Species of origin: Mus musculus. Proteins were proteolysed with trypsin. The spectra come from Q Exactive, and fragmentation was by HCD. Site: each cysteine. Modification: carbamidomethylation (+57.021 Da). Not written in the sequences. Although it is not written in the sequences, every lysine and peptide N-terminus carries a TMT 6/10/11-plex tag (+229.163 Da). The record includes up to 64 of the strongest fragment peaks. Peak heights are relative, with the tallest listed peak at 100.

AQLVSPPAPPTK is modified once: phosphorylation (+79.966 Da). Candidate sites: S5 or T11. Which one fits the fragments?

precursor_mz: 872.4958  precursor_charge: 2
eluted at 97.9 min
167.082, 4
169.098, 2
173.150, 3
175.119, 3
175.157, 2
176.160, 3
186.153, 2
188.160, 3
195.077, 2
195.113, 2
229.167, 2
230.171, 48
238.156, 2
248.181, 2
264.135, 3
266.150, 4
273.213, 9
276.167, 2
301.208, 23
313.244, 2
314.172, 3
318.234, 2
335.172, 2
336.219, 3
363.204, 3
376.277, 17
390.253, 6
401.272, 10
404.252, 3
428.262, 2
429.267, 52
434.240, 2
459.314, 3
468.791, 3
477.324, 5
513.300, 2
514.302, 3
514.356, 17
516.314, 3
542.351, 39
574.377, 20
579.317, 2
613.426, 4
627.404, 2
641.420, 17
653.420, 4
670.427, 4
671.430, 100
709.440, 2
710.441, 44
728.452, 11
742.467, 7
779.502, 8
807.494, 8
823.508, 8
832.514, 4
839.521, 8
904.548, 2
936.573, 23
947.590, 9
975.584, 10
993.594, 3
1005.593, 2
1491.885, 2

With the modification at S5, the peptide reads AQLVS[+79.9663]PPAPPTK. Putting the modification on S5 matches y3 at 574.377, y4 at 671.430 and y7 at 936.573; putting it on T11 does not.

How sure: 99%
Peaks accounted for:
671.430: y4
429.267: b2
230.171: tag ion
710.441: b5-H3PO4
542.351: b3
936.573: y7
301.208: b1
574.377: y3
376.277: y1
514.356: a3
641.420: b4
401.272: a2
975.584: b8-H3PO4
273.213: a1
823.508: parent-H3PO4^2
807.494: b6-H3PO4
839.521: y6
742.467: y5
477.324: y2
653.420: y4-H2O
266.150: int. PPA
613.426: a4
363.204: int. PPAP
459.314: y2-H2O
468.791: y7^2
195.113: int. PP
169.098: int. PA
1005.593: y8-H3PO4
904.548: b7-H3PO4